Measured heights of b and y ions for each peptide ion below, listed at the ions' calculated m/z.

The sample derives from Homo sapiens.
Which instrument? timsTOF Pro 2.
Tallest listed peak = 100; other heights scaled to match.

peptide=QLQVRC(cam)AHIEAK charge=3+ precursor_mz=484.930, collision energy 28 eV
218.15	42	y2
347.19	68	y3
460.28	50	y4
492.76	37	y8++
497.26	49	b8++
542.29	45	y9++
553.80	48	b9++
597.34	42	y5
606.32	100	y10++
618.32	47	b10++
653.84	22	b11++
662.86	76	y11++
785.41	25	b6
828.40	47	y7
856.45	24	b7
993.50	28	b8

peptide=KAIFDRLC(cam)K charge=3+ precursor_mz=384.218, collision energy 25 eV
307.14	73	y2
419.72	88	y6++
511.78	100	y8++
576.33	32	y4
691.36	65	y5
731.42	79	b6
838.42	93	y6
951.51	72	y7

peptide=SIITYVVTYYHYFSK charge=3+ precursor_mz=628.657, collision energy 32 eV
381.21	56	y3
544.28	18	y4
554.76	78	y8++
578.32	21	b5
604.29	59	y9++
653.83	98	y10++
677.39	90	b6
681.34	48	y5
735.36	99	y11++
785.88	68	y12++
842.42	100	y13++
844.40	88	y6
1007.46	49	y7
1108.51	38	y8
1207.58	43	y9
1306.65	7	y10
1469.71	16	y11

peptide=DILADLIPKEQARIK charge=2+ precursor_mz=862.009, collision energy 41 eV
342.20	81	b3
413.24	66	b4
528.27	81	b5
615.39	43	y5
641.35	72	b6
754.43	50	b7
969.58	100	y8
1082.67	25	y9
1195.75	43	y10
1307.72	46	b12
1310.78	15	y11

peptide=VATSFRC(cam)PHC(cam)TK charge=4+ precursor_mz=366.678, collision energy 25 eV
248.16	61	y2
408.19	43	y3
479.72	6	y7++
545.25	67	y4
596.77	50	y9++
647.29	100	y10++
958.43	62	y7

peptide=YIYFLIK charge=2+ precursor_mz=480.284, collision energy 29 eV
373.28	78	y3
520.35	100	y4
587.29	72	b4
683.41	43	y5
796.50	72	y6

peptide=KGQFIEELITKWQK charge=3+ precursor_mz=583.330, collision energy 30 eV
345.70	58	y5++
402.24	55	y6++
458.78	58	y7++
461.25	75	y3
473.26	45	b8++
523.31	44	y8++
574.33	61	b5
589.35	44	y4
644.37	16	y10++
690.39	64	y5
703.38	87	b6
737.41	39	b12++
801.44	28	b13++
803.48	52	y6
810.44	100	y13++
832.42	50	b7
916.56	33	y7
945.50	37	b8
1045.60	5	y8
1058.59	21	b9
1174.65	29	y9

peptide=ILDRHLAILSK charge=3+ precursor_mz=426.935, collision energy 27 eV
318.18	74	b5++
347.23	62	y3
374.73	41	b6++
410.25	54	b7++
460.31	49	y4
498.30	38	b4
531.35	41	y5
583.36	55	y10++
635.36	71	b5
644.43	37	y6
748.45	33	b6
781.49	34	y7
819.48	100	b7
932.57	26	b8

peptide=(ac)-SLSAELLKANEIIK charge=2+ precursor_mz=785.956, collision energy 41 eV
243.13	26	b2
330.17	24	b3
401.20	13	b4
530.25	49	b5
616.37	21	y5
643.33	100	b6
756.41	16	b7
815.50	46	y7
928.58	38	y8
1041.67	17	y9
1241.75	23	y11
1328.78	11	y12

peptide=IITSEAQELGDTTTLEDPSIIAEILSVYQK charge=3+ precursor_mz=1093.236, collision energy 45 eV
328.22	54	b3
438.23	56	y3
537.30	70	y4
544.30	91	b5
582.34	100	y10++
615.33	49	b6
624.34	65	y5
730.92	49	y13++
737.42	85	y6
743.39	74	b7
788.44	79	y14++
850.50	82	y7
852.96	60	y15++
872.44	70	b8
960.02	34	y17++
979.55	75	y8
985.52	74	b9
1042.54	84	b10
1050.58	79	y9
1147.09	83	y21++
1163.67	73	y10
1203.64	88	y22++
1258.62	65	b12
1332.19	71	y24++
1363.78	72	y12
1460.71	39	b14
1460.84	53	y13
1573.80	23	b15
1575.86	26	y14

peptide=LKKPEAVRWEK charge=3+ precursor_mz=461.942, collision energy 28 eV
370.28	32	b3
459.25	49	y7++
507.77	79	y8++
571.82	100	y9++
618.34	8	y4
635.87	49	y10++
667.41	12	b6
717.40	28	y5
788.44	47	y6
917.48	22	y7
1014.54	32	y8

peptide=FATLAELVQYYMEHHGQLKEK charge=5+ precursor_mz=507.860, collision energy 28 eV
276.16	61	y2
320.16	74	b3
700.34	70	y11++
702.41	20	y6
781.87	39	y12++
839.47	38	y7
845.90	17	y13++
973.54	57	b9
1052.02	100	y17++
1105.57	72	y9
1236.62	30	y10

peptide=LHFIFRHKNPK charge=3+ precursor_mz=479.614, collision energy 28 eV
244.17	29	y2
251.15	11	b2
358.21	20	y3
390.24	10	y6++
398.22	11	b3
463.77	14	y7++
486.30	11	y4
511.30	7	b4
520.31	25	y8++
540.32	12	b8++
593.85	100	y9++
597.34	20	b9++
623.36	12	y5
645.86	7	b10++
658.37	9	b5
662.38	36	y10++
779.46	7	y6
814.47	5	b6
926.53	8	y7
1039.62	4	y8
1079.63	5	b8
1186.68	6	y9
1193.67	6	b9

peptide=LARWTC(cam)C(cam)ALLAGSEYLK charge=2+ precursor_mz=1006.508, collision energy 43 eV
341.23	100	b3
423.26	56	y3
696.36	79	y6
1132.54	24	b9
1245.62	33	b10
1460.71	30	b13